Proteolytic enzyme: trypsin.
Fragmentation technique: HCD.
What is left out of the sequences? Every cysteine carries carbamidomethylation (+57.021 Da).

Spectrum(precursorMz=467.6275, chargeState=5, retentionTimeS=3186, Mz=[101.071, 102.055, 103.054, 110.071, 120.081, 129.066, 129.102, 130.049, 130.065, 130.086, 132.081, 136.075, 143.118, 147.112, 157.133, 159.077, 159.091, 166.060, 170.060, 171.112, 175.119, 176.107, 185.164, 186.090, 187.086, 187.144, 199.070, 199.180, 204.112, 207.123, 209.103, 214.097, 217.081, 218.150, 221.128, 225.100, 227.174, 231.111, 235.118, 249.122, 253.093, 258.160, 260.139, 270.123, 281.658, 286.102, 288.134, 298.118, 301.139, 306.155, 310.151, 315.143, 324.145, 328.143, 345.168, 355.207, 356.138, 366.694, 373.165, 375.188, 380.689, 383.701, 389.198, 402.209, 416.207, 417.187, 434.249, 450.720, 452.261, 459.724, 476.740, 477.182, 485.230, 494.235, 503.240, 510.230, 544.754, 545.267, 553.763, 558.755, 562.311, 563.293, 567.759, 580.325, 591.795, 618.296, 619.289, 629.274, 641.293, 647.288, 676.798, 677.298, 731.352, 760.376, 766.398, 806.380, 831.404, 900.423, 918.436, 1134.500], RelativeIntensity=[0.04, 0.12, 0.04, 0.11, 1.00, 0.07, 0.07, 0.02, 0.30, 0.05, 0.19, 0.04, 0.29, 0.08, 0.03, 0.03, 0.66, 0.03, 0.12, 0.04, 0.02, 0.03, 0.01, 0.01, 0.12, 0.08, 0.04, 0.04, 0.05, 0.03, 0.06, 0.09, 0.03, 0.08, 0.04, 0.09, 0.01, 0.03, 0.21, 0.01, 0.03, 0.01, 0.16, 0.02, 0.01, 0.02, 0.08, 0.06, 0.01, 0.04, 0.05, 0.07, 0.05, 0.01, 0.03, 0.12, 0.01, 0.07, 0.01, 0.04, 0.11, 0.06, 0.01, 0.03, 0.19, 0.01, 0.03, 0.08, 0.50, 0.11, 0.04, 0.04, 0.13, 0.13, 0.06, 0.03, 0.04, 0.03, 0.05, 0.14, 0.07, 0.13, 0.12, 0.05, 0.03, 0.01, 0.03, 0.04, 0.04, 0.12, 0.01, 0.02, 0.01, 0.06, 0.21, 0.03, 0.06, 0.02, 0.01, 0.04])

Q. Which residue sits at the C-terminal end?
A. Lysine (K).

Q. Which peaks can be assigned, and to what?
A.
147.112 y1
218.150 y2
355.207 y3
452.261 y4
580.325 y5
766.398 y6
383.701 y6++
476.740 y7++
171.112 b2
510.230 b5
647.288 b6
324.145 b6++
760.376 b7
380.689 b7++
831.404 b8
416.207 b8++
918.436 b9
459.724 b9++
503.240 b10++
1134.500 b11
567.759 b11++
641.293 b12++
129.102 y1-H2O
130.086 y1-NH3
434.249 y4-H2O
563.293 y5-NH3
375.188 y6-NH3++
591.795 y9-H2O++
629.274 b6-H2O
315.143 b6-H2O++
900.423 b9-H2O
450.720 b9-H2O++
494.235 b10-H2O++
558.755 b11-H2O++
143.118 a2
619.289 a6
159.077 AS internal
199.070 SE-H2O internal
207.123 PH-CO internal
209.103 HA internal
217.081 SE internal
221.128 FT-CO internal
225.100 HS internal
231.111 FT-H2O internal
235.118 PH internal
249.122 FT internal
253.093 DH internal
260.139 TW-CO internal
270.123 TW-H2O internal
288.134 TW internal
306.155 PHA internal
345.168 WW-CO internal
373.165 WW internal
477.182 DHSH internal
101.071 Imm-Q
102.055 Imm-E
110.071 Imm-H
120.081 Imm-F
159.091 Imm-W

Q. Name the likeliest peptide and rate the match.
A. GIDHSHLASSEFTWWQPHAK
Confidence: firm, 99%
Lower-ranked matches: none

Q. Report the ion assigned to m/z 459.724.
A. That's b9++ at m/z 459.724, in other words the first 9 residues (GIDHSHLAS), charge 2+.

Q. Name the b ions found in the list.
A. b2, b5, b6, b7, b8, b9, b10, b11 and b12.

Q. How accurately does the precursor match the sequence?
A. Taking 467.6268 as the calculated m/z, the error equals +1.4 ppm.